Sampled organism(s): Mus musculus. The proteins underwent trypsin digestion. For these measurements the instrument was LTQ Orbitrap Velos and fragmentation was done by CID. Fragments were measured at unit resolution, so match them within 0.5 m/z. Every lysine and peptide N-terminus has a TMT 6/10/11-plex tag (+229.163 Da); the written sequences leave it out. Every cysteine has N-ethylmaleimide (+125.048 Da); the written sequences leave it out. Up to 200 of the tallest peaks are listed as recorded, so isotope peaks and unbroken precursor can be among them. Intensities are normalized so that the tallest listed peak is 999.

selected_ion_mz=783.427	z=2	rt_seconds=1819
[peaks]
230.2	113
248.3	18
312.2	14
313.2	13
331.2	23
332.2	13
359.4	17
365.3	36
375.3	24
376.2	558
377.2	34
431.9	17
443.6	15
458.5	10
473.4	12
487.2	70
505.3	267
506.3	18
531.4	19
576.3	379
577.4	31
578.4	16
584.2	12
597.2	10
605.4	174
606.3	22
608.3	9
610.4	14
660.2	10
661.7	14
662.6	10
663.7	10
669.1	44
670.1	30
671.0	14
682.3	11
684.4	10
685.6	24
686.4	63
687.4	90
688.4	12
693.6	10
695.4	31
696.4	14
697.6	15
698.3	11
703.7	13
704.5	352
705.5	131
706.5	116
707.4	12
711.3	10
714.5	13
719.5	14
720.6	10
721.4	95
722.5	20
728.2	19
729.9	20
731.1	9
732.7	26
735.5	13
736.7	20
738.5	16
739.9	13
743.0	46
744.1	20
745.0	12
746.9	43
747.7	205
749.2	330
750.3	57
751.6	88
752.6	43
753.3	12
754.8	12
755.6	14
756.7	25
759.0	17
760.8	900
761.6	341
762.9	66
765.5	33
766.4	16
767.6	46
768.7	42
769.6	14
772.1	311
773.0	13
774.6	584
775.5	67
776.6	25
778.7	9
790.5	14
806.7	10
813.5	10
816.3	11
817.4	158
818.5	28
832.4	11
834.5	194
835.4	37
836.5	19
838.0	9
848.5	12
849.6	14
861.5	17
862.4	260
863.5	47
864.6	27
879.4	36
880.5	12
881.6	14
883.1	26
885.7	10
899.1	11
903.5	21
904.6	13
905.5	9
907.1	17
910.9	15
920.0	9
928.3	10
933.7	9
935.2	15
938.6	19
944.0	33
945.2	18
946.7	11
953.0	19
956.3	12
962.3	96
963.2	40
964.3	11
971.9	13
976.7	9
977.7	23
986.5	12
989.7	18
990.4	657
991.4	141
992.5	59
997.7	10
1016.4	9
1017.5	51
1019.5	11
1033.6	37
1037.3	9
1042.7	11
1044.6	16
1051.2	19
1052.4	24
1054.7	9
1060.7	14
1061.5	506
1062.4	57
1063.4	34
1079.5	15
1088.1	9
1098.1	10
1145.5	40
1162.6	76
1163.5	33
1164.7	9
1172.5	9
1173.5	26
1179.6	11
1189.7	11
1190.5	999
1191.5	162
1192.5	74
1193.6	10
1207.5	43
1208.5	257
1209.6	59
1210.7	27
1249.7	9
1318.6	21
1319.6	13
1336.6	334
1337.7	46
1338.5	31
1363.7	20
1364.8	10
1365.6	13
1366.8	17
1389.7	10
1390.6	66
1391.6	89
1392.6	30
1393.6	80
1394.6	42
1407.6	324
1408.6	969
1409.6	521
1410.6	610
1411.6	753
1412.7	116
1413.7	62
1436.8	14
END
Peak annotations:
  376.2 y1 +K
  505.3 y2 +E
  576.3 y3 +A
  704.5 y4 +Q
  817.4 y5 +L
  749.2 b3 +CQY
  862.4 b4 +L
  990.4 b5 +Q
  1061.5 b6 +A
  1190.5 b7 +E
  487.2 y2-H2O
  686.4 y4-H2O
  687.4 y4-NH3
  1173.5 b7-NH3
  721.4 a3
  1162.6 a7
  774.6 p-H2O(2+)
  377.2 y1 isotope
  506.3 y2 isotope
  577.4 y3 isotope
  688.4 y4-NH3 isotope
  705.5 y4 isotope
  750.3 b3 isotope
  818.5 y5 isotope
  863.5 b4 isotope
  991.4 b5 isotope
  1062.4 b6 isotope
  1191.5 b7 isotope
Top hit: CQYLQAEK (98%)
Mods: only the fixed ones; Molecular formula: C64[13C]8H114N14[15N]2O20S; Intensity explained: 39%; Cleavages seen: 5 of 7; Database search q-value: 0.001; Protein: Myosin-9 (Myh9, Q8VDD5); Organism: Mus musculus; Observed mass: 1564.839 Da; Residues whose order the peaks leave open: C1-Y3